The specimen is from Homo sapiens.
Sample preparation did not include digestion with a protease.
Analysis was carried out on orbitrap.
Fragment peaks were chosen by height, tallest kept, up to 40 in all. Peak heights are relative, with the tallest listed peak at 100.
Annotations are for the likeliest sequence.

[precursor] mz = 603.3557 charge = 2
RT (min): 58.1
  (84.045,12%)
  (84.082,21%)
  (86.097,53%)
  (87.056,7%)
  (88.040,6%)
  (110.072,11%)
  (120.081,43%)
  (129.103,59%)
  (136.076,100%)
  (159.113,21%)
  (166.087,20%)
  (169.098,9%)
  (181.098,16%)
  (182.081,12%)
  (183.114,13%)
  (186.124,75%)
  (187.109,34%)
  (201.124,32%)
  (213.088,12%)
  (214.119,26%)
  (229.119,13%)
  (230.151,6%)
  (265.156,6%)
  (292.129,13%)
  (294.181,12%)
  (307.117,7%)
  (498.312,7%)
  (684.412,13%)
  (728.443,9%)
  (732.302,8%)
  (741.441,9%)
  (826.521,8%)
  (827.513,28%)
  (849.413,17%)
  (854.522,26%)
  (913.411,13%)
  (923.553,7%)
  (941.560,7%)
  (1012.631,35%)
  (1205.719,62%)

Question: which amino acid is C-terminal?
The residue is phenylalanine (F).

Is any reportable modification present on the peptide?
Modifications to report: none.

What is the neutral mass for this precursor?
A neutral mass of 1204.697 Da follows from (m/z − 1.00728) × 2.

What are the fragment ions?
- 166.09: y1+ +F
- 265.16: y2+ +V
- 214.12: b2+ +NV
- 684.41: b6+
- 741.44: b7+ +G
- 854.52: b8+ +L
- 941.56: b9+ +S
- 923.55: b9-H2O+
- 87.06: a1+
- 186.12: a2+
- 826.52: a8+
- 84.08: immonium K-NH3
- 86.10: immonium L/I
- 120.08: immonium F

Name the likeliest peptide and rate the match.
NVVRSKGLSVF
ID confidence: 99%